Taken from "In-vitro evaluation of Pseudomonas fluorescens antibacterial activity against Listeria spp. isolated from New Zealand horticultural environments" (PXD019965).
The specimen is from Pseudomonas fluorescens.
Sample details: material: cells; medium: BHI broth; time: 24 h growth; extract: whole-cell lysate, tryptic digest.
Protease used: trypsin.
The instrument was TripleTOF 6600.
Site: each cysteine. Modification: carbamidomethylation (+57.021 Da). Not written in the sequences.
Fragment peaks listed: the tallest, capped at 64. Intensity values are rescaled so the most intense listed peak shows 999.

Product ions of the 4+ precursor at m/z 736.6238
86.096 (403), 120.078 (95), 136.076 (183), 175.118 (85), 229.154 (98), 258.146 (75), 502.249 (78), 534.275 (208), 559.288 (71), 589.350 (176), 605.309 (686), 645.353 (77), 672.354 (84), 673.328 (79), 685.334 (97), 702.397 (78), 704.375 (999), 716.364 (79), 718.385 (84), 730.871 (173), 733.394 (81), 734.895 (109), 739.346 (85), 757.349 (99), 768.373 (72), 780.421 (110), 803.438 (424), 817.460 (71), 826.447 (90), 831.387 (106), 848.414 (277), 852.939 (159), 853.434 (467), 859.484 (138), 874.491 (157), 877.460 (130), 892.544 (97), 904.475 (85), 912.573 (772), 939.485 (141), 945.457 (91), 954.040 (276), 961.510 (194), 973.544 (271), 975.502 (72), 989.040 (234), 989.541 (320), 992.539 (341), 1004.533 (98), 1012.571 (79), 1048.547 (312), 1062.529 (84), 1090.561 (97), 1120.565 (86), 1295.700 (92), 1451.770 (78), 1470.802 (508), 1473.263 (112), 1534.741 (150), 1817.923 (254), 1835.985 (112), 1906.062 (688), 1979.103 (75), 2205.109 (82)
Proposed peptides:
1. ASPTPSEAKEALISTPWESSAVVAMVER [90%]
Mods: none; Molecular formula: C128H207N33O44S; Share of listed intensity explained: 35%; Cleavages seen: 10 of 27; Protein: DNA gyrase subunit A (gyrA, A0A423L5S0); Location: 400-427; Observed mass: 2942.466 Da
Interpreted peaks:
86.10	Imm-L/I
175.12	y1
258.15	int(SAV)
534.28	y4
605.31	y5
673.33	y12-H2O^2+
704.38	y6
730.87	y13^2+
733.39	b15-H2O^2+
803.44	y7
874.49	y8
939.49	b18-H2O^2+
961.51	y9
1048.55	y10
1062.53	b21-NH3^2+
1120.57	b22^2+
1295.70	b13